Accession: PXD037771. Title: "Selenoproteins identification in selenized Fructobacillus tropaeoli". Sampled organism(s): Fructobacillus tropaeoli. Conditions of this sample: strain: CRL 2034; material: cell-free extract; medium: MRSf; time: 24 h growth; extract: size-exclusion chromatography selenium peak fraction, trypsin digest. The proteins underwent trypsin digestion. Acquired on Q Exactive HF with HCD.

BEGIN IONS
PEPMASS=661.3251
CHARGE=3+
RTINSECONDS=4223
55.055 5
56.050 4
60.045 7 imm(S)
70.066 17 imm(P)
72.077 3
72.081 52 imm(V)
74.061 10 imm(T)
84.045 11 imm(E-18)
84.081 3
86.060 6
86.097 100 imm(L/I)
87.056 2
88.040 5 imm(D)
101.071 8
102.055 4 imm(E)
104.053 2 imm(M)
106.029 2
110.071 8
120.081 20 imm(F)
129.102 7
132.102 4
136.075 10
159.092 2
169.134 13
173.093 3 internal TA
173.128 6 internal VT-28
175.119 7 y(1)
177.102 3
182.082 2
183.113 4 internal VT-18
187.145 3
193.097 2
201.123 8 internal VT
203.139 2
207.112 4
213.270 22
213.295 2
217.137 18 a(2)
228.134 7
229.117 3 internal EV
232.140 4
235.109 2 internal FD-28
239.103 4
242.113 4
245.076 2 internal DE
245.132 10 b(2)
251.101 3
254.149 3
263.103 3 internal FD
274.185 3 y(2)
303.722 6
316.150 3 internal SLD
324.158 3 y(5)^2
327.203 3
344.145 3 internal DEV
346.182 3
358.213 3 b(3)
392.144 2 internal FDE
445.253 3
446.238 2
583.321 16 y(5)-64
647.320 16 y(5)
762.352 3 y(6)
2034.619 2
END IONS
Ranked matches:
1) LMLFDEVTASLDPEM[Oxidation]VR [fairly confident]
PTMs: oxidation on M15
Mass error: -0.1 ppm
Matched intensity: 68%
Bonds covered: 6 of 16
Source protein: ATPase component (GlnQ) (FTRO_0070030, A0A3F3H4I4)
Location: 162-178
Protein's organism: Fructobacillus tropaeoli
Neutral mass: 1980.953 Da